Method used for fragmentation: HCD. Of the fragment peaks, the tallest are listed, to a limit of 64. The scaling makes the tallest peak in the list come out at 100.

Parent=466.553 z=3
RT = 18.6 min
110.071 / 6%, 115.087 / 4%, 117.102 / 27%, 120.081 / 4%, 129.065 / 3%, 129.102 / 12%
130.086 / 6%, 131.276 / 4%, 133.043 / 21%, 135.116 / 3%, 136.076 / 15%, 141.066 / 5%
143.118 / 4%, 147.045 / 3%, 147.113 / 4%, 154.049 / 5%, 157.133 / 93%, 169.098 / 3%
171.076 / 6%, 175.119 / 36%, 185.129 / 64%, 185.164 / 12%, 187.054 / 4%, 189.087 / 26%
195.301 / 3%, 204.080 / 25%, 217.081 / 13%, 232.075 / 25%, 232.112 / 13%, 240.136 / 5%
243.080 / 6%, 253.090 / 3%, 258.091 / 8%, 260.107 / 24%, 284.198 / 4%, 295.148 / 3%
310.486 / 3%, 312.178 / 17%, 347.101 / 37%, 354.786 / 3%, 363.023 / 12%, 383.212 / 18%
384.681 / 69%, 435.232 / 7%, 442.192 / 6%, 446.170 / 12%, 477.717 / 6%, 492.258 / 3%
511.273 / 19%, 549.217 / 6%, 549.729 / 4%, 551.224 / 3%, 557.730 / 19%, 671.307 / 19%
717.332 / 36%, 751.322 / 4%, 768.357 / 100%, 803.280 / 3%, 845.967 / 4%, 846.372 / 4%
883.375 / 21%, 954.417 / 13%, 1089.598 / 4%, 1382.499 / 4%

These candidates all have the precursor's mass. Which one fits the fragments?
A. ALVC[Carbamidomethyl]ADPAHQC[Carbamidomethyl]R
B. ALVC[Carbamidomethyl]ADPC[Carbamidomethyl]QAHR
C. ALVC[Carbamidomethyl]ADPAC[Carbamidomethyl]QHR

B, namely ALVC[Carbamidomethyl]ADPC[Carbamidomethyl]QAHR. Matched ions (b and y): 12 for A, 14 for B and 12 for C.

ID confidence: near certain
Labelled peaks: y1 (175.119) | y2 (312.178) | y3 (383.212) | y4 (511.273) | y5 (671.307) | y6 (768.357) | y6++ (384.681) | y7 (883.375) | y7++ (442.192) | y8 (954.417) | y8++ (477.717) | y9++ (557.730) | b2 (185.129) | b3 (284.198) | y2-NH3 (295.148) | y6-NH3 (751.322) | y9-NH3++ (549.217) | a2 (157.133) | int(C[Carbamidomethyl]A-CO) (204.080) | int(C[Carbamidomethyl]A) (232.075) | int(VC[Carbamidomethyl]-CO) (232.112) | int(PC[Carbamidomethyl]) (258.091) | int(VC[Carbamidomethyl]) (260.107) | int(C[Carbamidomethyl]AD) (347.101) | int(VC[Carbamidomethyl]AD) (446.170) | H immonium (110.071) | C(cam) immonium (133.043)